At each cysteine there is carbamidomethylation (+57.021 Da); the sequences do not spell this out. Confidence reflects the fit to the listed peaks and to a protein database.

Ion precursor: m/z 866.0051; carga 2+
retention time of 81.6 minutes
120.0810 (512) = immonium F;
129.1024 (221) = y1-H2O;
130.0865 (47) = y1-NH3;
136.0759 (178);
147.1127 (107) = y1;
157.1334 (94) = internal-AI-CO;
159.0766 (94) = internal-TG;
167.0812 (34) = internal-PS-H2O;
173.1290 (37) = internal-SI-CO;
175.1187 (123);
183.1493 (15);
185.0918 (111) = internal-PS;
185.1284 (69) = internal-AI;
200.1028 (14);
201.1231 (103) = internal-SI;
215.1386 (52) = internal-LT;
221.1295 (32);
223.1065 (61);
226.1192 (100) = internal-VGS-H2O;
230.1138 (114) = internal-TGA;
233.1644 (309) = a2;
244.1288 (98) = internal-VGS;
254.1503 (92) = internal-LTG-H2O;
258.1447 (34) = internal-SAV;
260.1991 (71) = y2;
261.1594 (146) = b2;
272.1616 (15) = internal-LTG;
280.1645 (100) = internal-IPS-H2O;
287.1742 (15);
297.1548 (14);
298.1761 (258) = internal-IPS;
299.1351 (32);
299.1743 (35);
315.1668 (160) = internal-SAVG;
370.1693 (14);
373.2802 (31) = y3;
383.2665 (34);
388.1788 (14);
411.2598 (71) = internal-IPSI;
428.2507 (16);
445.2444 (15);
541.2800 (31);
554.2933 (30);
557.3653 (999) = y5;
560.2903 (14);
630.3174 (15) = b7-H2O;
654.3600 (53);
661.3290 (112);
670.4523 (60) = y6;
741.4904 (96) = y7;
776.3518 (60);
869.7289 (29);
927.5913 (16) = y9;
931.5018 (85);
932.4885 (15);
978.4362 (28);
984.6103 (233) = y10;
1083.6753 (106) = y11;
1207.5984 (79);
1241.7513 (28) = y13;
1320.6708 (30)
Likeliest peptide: FLTGASAVGSVAIPSILK (0.99)
Mods: none | Chemical formula: C80H135N19O23 | Calculated monoisotopic mass: 1729.9978 Da | Mass error: -1.3 ppm | Order not shown by the fragments: F1-L2, T3-A5, S6-A7, S10-V11, P14-S15

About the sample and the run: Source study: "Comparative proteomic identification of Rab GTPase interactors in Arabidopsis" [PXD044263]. The sample comes from Arabidopsis thaliana. Protease used: trypsin. Mass spectrometer used: Q Exactive.